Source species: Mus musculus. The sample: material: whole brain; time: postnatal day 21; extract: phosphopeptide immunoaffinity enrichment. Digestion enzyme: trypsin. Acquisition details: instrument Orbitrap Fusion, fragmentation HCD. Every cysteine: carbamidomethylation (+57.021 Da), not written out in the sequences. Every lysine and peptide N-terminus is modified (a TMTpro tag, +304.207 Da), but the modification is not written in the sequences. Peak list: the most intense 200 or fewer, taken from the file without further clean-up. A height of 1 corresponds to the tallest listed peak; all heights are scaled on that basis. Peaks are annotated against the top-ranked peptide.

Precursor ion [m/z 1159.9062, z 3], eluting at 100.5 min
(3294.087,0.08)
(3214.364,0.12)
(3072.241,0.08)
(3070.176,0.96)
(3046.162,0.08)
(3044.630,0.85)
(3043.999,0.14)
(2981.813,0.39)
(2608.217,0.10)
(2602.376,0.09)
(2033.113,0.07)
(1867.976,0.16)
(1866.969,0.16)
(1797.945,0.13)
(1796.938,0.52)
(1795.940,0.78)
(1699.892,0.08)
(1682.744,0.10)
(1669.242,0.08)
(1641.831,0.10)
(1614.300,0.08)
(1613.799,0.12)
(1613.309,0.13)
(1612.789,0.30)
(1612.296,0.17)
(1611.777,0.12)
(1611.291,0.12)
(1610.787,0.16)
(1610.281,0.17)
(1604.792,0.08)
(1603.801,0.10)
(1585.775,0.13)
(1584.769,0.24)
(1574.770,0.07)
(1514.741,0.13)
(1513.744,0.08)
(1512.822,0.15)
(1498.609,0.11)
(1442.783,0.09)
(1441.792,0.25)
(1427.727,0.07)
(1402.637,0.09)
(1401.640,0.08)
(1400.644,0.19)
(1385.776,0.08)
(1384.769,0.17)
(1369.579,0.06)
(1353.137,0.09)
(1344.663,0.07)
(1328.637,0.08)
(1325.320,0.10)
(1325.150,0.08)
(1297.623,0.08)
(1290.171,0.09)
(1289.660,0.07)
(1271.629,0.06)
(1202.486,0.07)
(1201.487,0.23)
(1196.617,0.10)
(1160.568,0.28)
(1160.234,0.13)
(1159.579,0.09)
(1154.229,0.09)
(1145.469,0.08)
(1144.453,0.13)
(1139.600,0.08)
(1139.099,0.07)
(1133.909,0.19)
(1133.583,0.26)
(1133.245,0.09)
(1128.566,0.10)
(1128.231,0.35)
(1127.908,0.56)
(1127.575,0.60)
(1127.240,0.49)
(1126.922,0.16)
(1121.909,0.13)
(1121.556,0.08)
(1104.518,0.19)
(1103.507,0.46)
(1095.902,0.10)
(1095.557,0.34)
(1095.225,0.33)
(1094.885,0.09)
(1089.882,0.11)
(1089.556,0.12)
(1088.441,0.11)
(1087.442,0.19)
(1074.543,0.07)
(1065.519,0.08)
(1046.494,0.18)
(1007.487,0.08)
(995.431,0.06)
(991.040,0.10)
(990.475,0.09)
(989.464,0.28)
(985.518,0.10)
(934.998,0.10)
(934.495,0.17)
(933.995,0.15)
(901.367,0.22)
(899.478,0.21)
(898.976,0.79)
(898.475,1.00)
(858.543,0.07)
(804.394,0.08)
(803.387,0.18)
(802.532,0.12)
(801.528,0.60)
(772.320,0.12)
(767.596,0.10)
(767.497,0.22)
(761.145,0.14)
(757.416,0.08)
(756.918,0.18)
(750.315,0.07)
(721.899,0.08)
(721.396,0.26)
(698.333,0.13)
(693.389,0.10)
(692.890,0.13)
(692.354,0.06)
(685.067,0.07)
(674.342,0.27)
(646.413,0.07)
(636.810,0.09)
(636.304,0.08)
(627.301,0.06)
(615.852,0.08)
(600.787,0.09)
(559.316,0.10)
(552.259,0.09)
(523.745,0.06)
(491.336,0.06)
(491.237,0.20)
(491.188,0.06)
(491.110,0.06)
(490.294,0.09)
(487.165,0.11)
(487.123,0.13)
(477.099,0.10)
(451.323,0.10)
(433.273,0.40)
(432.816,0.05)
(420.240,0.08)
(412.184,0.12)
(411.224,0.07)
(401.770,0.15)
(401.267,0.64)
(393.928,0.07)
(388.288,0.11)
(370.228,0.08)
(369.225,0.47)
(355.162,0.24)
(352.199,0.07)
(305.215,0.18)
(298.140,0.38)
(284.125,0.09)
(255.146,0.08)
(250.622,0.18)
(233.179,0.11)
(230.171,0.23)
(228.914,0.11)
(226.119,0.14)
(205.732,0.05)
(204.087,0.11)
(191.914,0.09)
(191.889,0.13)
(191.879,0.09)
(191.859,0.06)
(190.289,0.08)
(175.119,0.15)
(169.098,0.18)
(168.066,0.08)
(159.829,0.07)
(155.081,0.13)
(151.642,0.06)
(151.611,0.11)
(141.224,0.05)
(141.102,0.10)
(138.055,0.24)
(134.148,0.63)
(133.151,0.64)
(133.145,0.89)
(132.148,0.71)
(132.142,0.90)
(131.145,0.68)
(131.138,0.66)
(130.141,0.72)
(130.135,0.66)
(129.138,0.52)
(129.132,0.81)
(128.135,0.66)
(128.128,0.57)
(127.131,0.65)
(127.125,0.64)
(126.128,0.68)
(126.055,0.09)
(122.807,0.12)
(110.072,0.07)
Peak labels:
175.119,y1 +R
369.225,y3 +PP
801.528,y4 +K
401.267,y4++
615.852,y7++ +WQD
1384.769,y9 +PG
692.890,y9++
1441.792,y10 +G
721.396,y10++
1512.822,y11 +A
756.918,y11++
1795.940,y14 +PGE
898.475,y14++
1866.969,y15 +A
933.995,y15++
1139.099,y19++
433.273,b1 +Q
490.294,b2 +G
772.320,b4 +S(+79.97)D
901.367,b5 +E
1087.442,b6 +W
1144.453,b7 +G
1201.487,b8 +G
1369.579,b10 +PA
1498.609,b11 +E
1682.744,b13 +LA
255.146,y2-NH3
352.199,y3-NH3
559.316,b3-H3PO4
674.342,b4-H3PO4
803.387,b5-H3PO4
989.464,b6-H3PO4
1046.494,b7-H3PO4
1103.507,b8-H3PO4
1400.644,b11-H3PO4
1584.769,b13-H3PO4
1127.240,precursor-H3PO4+++
1154.229,precursor-NH3+++
141.102,PA-CO internal
155.081,GP internal
169.098,PA internal
226.119,GPA internal
284.125,PGE internal
298.140,PAE internal
355.162,GPAE internal
411.224,PAEL internal
412.184,PGEAG internal
305.215,tag ion
126.128,reporter ion
127.125,reporter ion
127.131,reporter ion
128.128,reporter ion
128.135,reporter ion
129.132,reporter ion
129.138,reporter ion
130.135,reporter ion
130.141,reporter ion
131.138,reporter ion
131.145,reporter ion
132.142,reporter ion
132.148,reporter ion
133.145,reporter ion
133.151,reporter ion
134.148,reporter ion
370.228,y3 13C
401.770,y4++ 13C
693.389,y9++ 13C
721.899,y10++ 13C
757.416,y11++ 13C
802.532,y4 13C
804.394,b5-H3PO4 13C
898.976,y14++ 13C
899.478,y14++ 13C2
934.495,y15++ 13C
934.998,y15++ 13C2
990.475,b6-H3PO4 13C
1088.441,b6 13C
1104.518,b8-H3PO4 13C
1127.575,precursor-H3PO4+++ 13C
1127.908,precursor-H3PO4+++ 13C2
1139.600,y19++ 13C
1202.486,b8 13C
1385.776,y9 13C
1401.640,b11-H3PO4 13C
1402.637,b11-H3PO4 13C2
1585.775,b13-H3PO4 13C
1796.938,y14 13C
1797.945,y14 13C2
1867.976,y15 13C
Ranked matches:
* QGS(+79.97)DEWGGPAELAPGEAGPGWQDKPPR, 99%
Modifications: phosphorylation on S3
Elemental formula: C138[13C]14H228N37[15N]4O50P
Monoisotopic mass: 3476.6647 Da
Mass error: +9.2 ppm
Share of listed intensity explained: 66%
Backbone bonds with an ion: 18 of 26
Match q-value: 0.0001
Species: Mus musculus
Precursor neutral mass: 3476.697 Da